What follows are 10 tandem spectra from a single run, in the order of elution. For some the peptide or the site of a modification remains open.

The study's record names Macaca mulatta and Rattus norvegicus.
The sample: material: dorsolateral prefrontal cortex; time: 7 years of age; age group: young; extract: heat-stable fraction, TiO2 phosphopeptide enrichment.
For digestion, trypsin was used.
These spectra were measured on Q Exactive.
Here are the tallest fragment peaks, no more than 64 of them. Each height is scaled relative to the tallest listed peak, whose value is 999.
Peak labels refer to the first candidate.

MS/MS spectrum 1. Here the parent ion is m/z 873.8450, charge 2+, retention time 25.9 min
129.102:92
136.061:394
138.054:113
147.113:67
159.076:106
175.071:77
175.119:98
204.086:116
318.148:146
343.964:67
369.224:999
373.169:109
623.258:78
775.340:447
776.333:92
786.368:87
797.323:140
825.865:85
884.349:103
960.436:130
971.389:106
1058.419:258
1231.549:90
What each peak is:
mz,ion
159.076,b2
175.071,int SS
175.119,y1
369.224,y3
623.258,y5
786.368,y8-H3PO4
797.323,y7
884.349,y8
960.436,y10-H3PO4
971.389,y9
1058.419,y10
1231.549,y13-H3PO4
Match: ASDSGPSSSSSSSSS(ph)PPR - 80%; alternatively ASDSGPSSSSSSSS(ph)SPPR - 10%; alternatively ASDSGPSSSSSSS(ph)SSPPR - 5%
Same sequence; the site is what is uncertain.

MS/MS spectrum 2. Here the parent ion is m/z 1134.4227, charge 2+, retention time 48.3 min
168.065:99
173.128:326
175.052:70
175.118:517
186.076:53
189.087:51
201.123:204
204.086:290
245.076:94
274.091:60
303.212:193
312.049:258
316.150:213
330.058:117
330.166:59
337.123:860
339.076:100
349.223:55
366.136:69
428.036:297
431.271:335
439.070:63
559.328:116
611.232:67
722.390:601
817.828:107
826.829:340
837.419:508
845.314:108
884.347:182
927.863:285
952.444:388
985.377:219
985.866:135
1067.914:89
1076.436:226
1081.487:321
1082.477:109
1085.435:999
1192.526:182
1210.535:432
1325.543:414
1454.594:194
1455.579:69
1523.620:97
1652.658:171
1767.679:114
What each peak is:
mz,ion
173.128,a2
175.118,y1
201.123,b2
245.076,int DE
303.212,y2
316.150,b3
431.271,y3
559.328,y4
722.390,y5
826.829,y13-H3PO4++
837.419,y6
845.314,b8-H3PO4
884.347,y14-H3PO4++
927.863,y15-H3PO4++
952.444,y7
985.377,y16-H3PO4++
1081.487,y8
1085.435,precursor-H3PO4++
1192.526,y9-H2O
1210.535,y9
1325.543,y10
1454.594,y11
1523.620,y12-H3PO4
1652.658,y13-H3PO4
1767.679,y14-H3PO4
Match: SLDSDES(ph)EDEEDDYQQKR - 99%

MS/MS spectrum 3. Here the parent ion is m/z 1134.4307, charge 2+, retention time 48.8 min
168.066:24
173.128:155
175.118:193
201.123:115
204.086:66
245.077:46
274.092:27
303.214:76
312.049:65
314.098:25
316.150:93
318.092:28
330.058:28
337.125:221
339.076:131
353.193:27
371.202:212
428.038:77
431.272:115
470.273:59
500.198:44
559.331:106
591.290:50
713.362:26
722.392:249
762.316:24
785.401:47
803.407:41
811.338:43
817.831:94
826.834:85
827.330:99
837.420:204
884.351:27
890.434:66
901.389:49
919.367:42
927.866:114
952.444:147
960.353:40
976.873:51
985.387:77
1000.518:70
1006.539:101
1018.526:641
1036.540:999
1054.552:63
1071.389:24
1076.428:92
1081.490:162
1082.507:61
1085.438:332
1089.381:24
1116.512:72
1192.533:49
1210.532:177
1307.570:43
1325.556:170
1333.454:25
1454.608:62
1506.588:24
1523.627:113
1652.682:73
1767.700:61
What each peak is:
mz,ion
173.128,a2
175.118,y1
201.123,b2
245.077,int DE
303.214,y2
316.150,b3
318.092,int DSD
431.272,y3
500.198,b5-H2O
559.331,y4
722.392,y5
762.316,y12-H3PO4++
826.834,y13-H3PO4++
827.330,y13-H3PO4++ isotope
837.420,y6
884.351,y14-H3PO4++
927.866,y15-H3PO4++
952.444,y7
985.387,y16-H3PO4++
1081.490,y8
1085.438,precursor-H3PO4++
1089.381,b10-H3PO4
1210.532,y9
1325.556,y10
1333.454,b12-H3PO4
1454.608,y11
1523.627,y12-H3PO4
1767.700,y14-H3PO4
Match: SLDSDES(ph)EDEEDDYQQKR - 99%

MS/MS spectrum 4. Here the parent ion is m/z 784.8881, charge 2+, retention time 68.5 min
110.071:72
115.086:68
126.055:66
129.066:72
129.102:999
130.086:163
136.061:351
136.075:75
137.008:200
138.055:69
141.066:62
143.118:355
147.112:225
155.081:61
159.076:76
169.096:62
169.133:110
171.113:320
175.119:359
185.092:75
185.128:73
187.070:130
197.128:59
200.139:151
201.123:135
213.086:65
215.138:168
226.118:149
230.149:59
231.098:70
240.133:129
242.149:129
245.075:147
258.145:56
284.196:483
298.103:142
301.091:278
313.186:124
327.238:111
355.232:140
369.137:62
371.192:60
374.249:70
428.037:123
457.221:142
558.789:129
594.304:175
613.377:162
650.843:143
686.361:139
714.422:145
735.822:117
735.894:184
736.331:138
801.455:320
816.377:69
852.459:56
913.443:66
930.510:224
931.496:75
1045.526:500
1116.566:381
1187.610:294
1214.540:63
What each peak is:
mz,ion
141.066,int TG-H2O
143.118,a2
159.076,int TG
171.113,b2
175.119,y1
185.128,int LA
187.070,int AD
200.139,int AK
245.075,int DE
284.196,b3
327.238,a4
355.232,b4
371.192,int LAAD
374.249,y3
558.789,y11-H3PO4++
594.304,y12-H3PO4++
613.377,y6-H3PO4
650.843,y13-H3PO4++
714.422,y7-H3PO4
735.894,precursor-H3PO4++
801.455,y8-H3PO4
1045.526,y10-H3PO4
1116.566,y11-H3PO4
1187.610,y12-H3PO4
1214.540,y11
Match: GILAADESTGS(ph)IAKR - 95%

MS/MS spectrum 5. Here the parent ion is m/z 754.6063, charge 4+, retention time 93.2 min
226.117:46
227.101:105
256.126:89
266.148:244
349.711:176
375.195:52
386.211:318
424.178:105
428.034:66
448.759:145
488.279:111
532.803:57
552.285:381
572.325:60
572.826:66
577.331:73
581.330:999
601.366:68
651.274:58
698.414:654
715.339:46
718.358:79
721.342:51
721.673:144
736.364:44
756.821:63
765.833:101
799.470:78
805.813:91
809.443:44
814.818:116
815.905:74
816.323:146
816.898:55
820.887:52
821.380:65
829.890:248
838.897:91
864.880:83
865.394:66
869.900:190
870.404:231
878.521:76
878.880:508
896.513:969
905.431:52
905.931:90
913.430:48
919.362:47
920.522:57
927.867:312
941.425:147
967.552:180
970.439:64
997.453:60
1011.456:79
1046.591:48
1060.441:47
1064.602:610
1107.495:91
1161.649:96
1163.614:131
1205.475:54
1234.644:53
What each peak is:
mz,ion
227.101,int PE
256.126,int TGP
266.148,int PPA
349.711,y6++
375.195,y3
386.211,b4
448.759,y8++
488.279,y4
532.803,y10++
552.285,b6-H3PO4
572.325,y11-H2O++
572.826,y11-NH3++
577.331,int PAPTPL
581.330,y11++
601.366,y5
651.274,b18+++
698.414,y6
765.833,b15-H3PO4++
799.470,y7
805.813,b15-H2O++
814.818,b15++
816.323,b8-H3PO4
878.880,b17-H3PO4++
896.513,y8
919.362,b17-NH3++
927.867,b17++
967.552,y9
1011.456,b20-H3PO4++
1046.591,y10-H2O
1060.441,b20++
1064.602,y10
1161.649,y11
Match: SAARPS(ph)PS(ph)PERSSTGPEPPAPTPLLAER - 45%; alternatively SAARPS(ph)PSPERSS(ph)TGPEPPAPTPLLAER - 20%; alternatively SAARPS(ph)PSPERS(ph)STGPEPPAPTPLLAER - 15%; alternatively SAARPS(ph)PSPERSST(ph)GPEPPAPTPLLAER - 5%; alternatively something unlisted - 15%
Same sequence; the site is what is uncertain.

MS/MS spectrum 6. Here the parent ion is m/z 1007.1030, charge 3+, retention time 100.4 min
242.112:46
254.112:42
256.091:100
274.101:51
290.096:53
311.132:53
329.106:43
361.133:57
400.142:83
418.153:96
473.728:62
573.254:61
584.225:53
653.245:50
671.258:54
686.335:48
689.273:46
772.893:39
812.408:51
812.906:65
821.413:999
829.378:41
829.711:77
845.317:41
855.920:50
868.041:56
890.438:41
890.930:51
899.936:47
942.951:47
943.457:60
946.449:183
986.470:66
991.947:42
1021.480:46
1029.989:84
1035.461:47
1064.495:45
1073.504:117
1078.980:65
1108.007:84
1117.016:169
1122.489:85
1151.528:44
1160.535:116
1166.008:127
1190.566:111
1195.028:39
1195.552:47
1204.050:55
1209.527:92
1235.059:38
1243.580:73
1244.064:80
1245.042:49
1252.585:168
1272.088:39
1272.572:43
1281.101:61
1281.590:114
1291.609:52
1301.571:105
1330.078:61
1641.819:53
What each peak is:
mz,ion
242.112,int SGP
256.091,b3-H2O
274.101,b3
290.096,int SDS
361.133,b4
400.142,b5-H2O
418.153,b5
473.728,y7++
573.254,y4
584.225,b7-H2O
671.258,b8-H2O
686.335,y5
689.273,b8
772.893,y12++
812.408,y13-H2O++
812.906,y13-NH3++
821.413,y13++
845.317,b10-H2O
855.920,y14-H3PO4++
942.951,y16-H3PO4++
943.457,y16-H3PO4++ isotope
946.449,y7
986.470,y17-H3PO4++
991.947,y16++
1029.989,y18-H3PO4++
1035.461,y17++
1073.504,y19-H3PO4++
1078.980,y18++
1117.016,y20-H3PO4++
1122.489,y19++
1160.535,y21-H3PO4++
1166.008,y20++
1190.566,y9
1204.050,y22-H3PO4++
1209.527,y21++
1252.585,y23-H3PO4++
1281.101,y24-H3PO4++
1291.609,y10
1301.571,y23++
1330.078,y24++
1641.819,y13
Match: ASDSGPSSSSSSSSS(ph)PPRTPFPYITC(cam)HR - 95%

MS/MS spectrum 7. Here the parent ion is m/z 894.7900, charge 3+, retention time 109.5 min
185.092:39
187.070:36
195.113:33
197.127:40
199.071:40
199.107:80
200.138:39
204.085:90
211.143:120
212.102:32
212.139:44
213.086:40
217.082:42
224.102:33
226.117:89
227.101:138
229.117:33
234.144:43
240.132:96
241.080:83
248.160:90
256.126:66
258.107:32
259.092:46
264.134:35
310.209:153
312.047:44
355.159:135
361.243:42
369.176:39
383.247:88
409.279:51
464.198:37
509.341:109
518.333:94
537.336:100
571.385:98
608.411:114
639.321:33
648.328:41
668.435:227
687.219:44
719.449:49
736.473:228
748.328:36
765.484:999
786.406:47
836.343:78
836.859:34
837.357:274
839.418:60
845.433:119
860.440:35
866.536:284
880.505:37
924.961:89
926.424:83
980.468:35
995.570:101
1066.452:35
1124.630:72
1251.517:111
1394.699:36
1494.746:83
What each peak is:
mz,ion
195.113,int PP
197.127,b4-NH3++
199.107,int TP
200.138,b2
211.143,int PL
226.117,int QP
227.101,int PE
241.080,int EE-H2O
248.160,y2
258.107,int EQ
259.092,int EE
310.209,int PLV
355.159,int QPE
361.243,y3
383.247,y7++
409.279,int PLVV
509.341,b5
518.333,int PPPLL
537.336,int PLVVQ
571.385,y5
608.411,b6
668.435,y6
719.449,b7-NH3
736.473,b7
765.484,y7
866.536,y8
924.961,y17-H3PO4++
995.570,y9
1124.630,y10
1494.746,y14-H3PO4
Match: KAPLVVQPEQTAS(ph)EEETPPPLLTK - 65%; alternatively KAPLVVQPEQT(ph)ASEEETPPPLLTK - 35%
Same sequence; the site is what is uncertain.

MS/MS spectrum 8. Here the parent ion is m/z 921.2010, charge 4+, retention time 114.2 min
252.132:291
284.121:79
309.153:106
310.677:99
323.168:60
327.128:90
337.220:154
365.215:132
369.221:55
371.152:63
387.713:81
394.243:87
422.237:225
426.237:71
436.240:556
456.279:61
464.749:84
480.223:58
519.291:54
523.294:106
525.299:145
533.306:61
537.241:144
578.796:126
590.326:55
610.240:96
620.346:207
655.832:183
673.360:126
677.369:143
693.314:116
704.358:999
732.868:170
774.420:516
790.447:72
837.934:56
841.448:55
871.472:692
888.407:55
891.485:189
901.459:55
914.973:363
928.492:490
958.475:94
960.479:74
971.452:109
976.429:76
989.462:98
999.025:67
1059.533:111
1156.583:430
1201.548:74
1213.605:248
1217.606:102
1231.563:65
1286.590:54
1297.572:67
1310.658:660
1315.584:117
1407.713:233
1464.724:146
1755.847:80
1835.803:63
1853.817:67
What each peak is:
mz,ion
252.132,int PGP
284.121,int PAD
309.153,int GPPG
310.677,y6++
323.168,int PAPG
327.128,int PDN
365.215,int PGPL
369.221,y3
371.152,int PADS
387.713,y8++
422.237,int PGPLG
436.240,y9++
456.279,b4
464.749,y10++
480.223,int PPGPM
519.291,int PGPLGP
523.294,y5
525.299,b5-H3PO4
533.306,int PAPGPL
537.241,int PPGPMG
578.796,y12++
610.240,int PDNPAD
620.346,y6
655.832,y14++
677.369,y7
704.358,y15++
732.868,y16++
774.420,y8
837.934,y18++
871.472,y9
888.407,b8
891.485,b9-H3PO4
914.973,y20++
928.492,y10
971.452,b9-H2O
989.462,b9
999.025,y22++
1059.533,y11
1156.583,y12
1201.548,b11
1213.605,y13
1217.606,b12-H3PO4
1297.572,b12-H2O
1310.658,y14
1315.584,b12
1407.713,y15
1464.724,y16
1755.847,b18-H3PO4
1835.803,b18-H2O
1853.817,b18
Match: EKVVS(ph)PPATPDNPADSPAPGPLGPPGPMGPPGPPGPPR - 98%

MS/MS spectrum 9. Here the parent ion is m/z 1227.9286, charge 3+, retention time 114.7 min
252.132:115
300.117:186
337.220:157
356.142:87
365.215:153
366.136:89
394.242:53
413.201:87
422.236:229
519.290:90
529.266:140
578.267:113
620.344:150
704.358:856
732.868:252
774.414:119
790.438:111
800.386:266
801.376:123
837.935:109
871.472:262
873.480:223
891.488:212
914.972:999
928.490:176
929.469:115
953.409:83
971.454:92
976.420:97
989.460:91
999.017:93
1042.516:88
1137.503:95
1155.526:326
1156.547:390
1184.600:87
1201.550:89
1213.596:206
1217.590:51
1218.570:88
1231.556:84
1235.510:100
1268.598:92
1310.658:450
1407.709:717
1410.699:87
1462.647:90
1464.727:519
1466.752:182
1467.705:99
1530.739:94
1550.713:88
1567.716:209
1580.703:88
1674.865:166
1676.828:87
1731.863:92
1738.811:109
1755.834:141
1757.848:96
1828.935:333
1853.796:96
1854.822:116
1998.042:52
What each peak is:
mz,ion
252.132,int PGP
300.117,int DSP
365.215,int PGPL
366.136,int VVS(ph)
422.236,int PGPLG
519.290,int PGPLGP
620.344,y6
704.358,y15++
732.868,y16++
774.414,y8
790.438,b8-H3PO4
837.935,y18++
871.472,y9
891.488,b9-H3PO4
914.972,y20++
928.490,y10
971.454,b9-H2O
989.460,b9
999.017,y22++
1201.550,b11
1213.596,y13
1310.658,y14
1407.709,y15
1464.727,y16
1674.865,y18
1755.834,b18-H3PO4
1828.935,y20
Match: EKVVS(ph)PPATPDNPADSPAPGPLGPPGPMGPPGPPGPPR - 90%

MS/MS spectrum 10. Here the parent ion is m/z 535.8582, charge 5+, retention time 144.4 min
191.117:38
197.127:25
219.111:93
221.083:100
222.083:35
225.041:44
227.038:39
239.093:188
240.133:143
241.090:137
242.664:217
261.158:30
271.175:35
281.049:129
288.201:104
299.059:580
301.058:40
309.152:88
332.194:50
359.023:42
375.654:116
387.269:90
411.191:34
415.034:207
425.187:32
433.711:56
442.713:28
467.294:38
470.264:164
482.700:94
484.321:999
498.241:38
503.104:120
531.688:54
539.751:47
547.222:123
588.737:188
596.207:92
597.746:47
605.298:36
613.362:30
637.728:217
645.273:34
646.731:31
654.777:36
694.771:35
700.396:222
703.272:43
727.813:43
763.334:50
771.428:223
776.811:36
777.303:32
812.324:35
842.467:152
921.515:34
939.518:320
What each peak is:
mz,ion
191.117,int FA-CO
197.127,int PV
219.111,int FA
240.133,int PAA
242.664,y4++
261.158,int LF
271.175,y2-NH3
288.201,y2
332.194,int LFA
375.654,b7-H3PO4++
387.269,y3
425.187,b8-H3PO4++
467.294,y4-NH3
470.264,y9++
482.700,b9-H3PO4++
484.321,y4
531.688,b9++
547.222,b10-H3PO4++
596.207,b10++
597.746,b11-H3PO4++
613.362,y5
637.728,b11-H2O++
646.731,b11++
700.396,y6
703.272,b12++
727.813,b13-H3PO4++
763.334,b14-H3PO4++
771.428,y7
776.811,b13++
812.324,b14++
842.467,y8
921.515,y9-H2O
939.518,y9
Match: RRGS(ph)SGS(ph)VDETLFALPAASEPVIR - 35%; alternatively RRGSS(ph)GS(ph)VDETLFALPAASEPVIR - 30%; alternatively RRGS(ph)S(ph)GSVDETLFALPAASEPVIR - 30%
Same sequence; the site is what is uncertain.